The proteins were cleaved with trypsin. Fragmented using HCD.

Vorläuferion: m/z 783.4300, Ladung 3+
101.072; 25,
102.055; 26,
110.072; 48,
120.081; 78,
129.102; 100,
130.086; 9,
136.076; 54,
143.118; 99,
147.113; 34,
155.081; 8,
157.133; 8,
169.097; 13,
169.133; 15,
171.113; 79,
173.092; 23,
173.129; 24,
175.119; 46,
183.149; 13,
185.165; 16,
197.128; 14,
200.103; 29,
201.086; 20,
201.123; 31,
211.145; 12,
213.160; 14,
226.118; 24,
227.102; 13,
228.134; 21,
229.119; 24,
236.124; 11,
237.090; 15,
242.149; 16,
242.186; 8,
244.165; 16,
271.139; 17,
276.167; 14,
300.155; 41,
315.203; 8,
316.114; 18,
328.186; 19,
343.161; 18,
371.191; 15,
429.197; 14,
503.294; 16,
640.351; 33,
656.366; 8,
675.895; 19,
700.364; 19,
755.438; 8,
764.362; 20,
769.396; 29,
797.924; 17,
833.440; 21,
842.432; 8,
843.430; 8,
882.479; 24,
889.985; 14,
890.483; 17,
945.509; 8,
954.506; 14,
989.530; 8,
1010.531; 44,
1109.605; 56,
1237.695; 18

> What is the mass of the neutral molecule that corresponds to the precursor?
2347.268 Da, found by subtracting 1.00728 from the m/z and multiplying the difference by 3.

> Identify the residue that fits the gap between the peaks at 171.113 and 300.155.
It works out to 129.042, which fits glutamate (E) (residue mass 129.043).

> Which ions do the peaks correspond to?
175.12  y1 +R
276.17  y2 +T
503.29  y4 +VQ
640.35  y5 +H
769.40  y6 +E
882.48  y7 +L
1010.53  y8 +Q
1109.61  y9 +V
1237.70  y10 +K
675.90  y11++ +L
797.92  y13++ +ED
833.44  y14++ +A
889.99  y15++ +L
989.53  y17++ +AQ
171.11  b2 +AV
300.16  b3 +E
371.19  b4 +A
945.51  y16-NH3++
143.12  a2
173.09  int EA-CO
200.10  int AQ
201.09  int EA
201.12  int VE-CO
228.13  int VQ
229.12  int VE
242.15  int QL
242.19  int LK
271.14  int AAQ
316.11  int AED
429.20  int LAED
101.07  immonium Q
102.06  immonium E
110.07  immonium H
890.48  y15++ isotope

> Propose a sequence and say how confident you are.
AVEAAQLAEDLKVQLEHVQTR [high, 90%]

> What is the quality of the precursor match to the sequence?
+7.9 ppm, based on a calculated m/z of 783.4238.

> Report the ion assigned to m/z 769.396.
At m/z 769.396 the ion is y6, which denotes the last 6 residues (EHVQTR), charge 1+.